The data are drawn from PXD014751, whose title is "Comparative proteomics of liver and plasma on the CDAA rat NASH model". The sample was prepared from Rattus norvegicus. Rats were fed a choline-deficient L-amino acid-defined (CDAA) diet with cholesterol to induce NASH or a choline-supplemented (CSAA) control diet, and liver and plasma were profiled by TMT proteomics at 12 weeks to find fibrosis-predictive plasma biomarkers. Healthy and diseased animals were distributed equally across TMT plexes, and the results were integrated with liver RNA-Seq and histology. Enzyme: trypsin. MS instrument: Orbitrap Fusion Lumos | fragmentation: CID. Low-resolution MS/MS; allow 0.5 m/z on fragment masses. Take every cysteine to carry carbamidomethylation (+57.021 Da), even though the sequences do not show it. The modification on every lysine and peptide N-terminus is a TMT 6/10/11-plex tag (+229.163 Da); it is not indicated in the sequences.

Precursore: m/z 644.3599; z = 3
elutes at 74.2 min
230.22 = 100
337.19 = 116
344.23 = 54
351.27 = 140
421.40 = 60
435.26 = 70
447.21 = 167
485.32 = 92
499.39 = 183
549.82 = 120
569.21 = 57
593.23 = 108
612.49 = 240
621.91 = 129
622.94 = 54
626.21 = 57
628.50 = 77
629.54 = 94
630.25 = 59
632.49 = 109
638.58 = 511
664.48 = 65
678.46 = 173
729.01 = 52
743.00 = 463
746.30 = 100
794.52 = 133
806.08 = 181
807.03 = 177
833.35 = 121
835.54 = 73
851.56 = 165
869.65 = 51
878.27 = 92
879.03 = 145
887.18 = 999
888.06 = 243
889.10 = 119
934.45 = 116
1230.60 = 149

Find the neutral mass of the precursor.
It comes to 1930.058 Da, via (m/z − 1.00728) × 3.

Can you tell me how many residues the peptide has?
The peptide is 14 residues long.

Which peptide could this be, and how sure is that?
NKPAQTSGLEQGSR, 99%

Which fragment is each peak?
b1: 344.23
b2 2+: 351.27
b4 2+: 435.26
y4: 447.21
b5 2+: 499.39
b6 2+: 549.82
b7 2+: 593.23
b8 2+: 621.91
prec-H2O 3+: 638.58
b9 2+: 678.46
b10 2+: 743.00
y7: 746.30
y13 2+: 794.52
y8: 833.35
b12 2+: 835.54
b4-H2O: 851.56
b4: 869.65
b13 2+: 879.03
y9: 934.45
y12: 1230.60

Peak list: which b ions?
b1, b2, b4, b5, b6, b7, b8, b9, b10, b12 and b13.